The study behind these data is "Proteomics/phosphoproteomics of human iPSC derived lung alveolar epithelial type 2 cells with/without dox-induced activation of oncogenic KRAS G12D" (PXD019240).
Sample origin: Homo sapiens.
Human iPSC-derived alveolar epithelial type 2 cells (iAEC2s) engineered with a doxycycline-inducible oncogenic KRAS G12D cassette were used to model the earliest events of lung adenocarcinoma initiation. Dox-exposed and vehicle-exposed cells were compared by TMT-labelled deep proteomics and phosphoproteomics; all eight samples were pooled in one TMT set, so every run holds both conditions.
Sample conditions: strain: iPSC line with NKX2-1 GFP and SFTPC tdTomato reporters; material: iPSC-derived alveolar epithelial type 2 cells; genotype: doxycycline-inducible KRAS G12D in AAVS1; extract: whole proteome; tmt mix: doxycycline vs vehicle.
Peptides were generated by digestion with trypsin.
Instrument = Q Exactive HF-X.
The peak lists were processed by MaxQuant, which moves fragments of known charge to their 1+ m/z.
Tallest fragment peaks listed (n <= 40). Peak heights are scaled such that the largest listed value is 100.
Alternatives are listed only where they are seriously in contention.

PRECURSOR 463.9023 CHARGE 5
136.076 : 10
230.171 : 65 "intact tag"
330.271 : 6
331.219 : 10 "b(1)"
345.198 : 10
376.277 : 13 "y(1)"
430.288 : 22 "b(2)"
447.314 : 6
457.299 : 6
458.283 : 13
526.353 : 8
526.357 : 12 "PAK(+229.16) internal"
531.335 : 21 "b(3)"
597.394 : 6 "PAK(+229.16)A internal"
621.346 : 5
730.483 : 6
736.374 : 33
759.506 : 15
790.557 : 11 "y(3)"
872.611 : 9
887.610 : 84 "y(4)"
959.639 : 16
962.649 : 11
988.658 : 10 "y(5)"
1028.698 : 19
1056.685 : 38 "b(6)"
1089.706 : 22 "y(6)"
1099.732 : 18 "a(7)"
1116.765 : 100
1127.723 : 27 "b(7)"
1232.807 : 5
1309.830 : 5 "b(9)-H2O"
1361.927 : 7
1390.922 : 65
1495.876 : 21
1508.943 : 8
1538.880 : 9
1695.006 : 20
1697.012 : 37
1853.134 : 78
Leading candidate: (+229.16)-TVTPAK(+229.16)AVTTPGK(+229.16)K(+229.16) [almost certain]
Modified residues: a TMT 6/10/11-plex tag on the N-terminus, a TMT 6/10/11-plex tag on K6, a TMT 6/10/11-plex tag on K13 and a TMT 6/10/11-plex tag on K14; Elemental formula: C94[13C]16H191N21[15N]4O27; Share of listed intensity explained: 41%; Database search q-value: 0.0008; Taxon: Homo sapiens; Order taken from the database: P4-K6, G12-K13